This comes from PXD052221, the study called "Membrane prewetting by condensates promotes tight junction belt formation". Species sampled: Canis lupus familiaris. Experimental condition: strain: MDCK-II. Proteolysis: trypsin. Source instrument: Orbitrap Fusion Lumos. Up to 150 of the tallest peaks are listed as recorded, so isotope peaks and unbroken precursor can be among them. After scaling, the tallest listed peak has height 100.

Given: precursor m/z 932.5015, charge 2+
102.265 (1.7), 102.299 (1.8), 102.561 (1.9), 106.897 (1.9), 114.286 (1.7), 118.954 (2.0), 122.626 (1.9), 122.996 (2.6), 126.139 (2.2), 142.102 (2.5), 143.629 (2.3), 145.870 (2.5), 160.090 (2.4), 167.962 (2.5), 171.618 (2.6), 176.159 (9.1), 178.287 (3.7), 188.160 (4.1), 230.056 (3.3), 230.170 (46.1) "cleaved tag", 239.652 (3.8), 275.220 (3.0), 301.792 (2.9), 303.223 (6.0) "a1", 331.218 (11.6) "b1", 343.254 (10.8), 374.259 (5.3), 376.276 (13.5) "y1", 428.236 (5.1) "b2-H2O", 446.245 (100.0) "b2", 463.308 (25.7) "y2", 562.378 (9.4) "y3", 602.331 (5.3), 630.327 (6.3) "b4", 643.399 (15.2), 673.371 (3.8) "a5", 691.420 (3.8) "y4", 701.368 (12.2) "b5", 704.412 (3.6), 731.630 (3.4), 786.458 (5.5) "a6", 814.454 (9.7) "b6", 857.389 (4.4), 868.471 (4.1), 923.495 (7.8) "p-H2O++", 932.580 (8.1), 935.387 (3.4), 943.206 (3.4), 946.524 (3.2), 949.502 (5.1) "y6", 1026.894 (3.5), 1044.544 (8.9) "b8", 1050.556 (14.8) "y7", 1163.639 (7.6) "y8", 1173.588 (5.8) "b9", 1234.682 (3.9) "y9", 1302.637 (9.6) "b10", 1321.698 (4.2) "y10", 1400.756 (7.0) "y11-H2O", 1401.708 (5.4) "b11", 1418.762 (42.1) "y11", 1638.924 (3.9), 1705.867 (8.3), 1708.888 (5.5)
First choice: [+229.1629]-TDPSALTEEEVSK[+229.1629] 99%
Molecular formula: C74[13C]8H136N16[15N]2O30 | Monoisotopic mass: 1862.9879 Da | Explained intensity: 71% | Cleavages seen: 12 of 12 | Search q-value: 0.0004 | Measured neutral mass: 1862.988 Da | Residues whose order the peaks leave open: none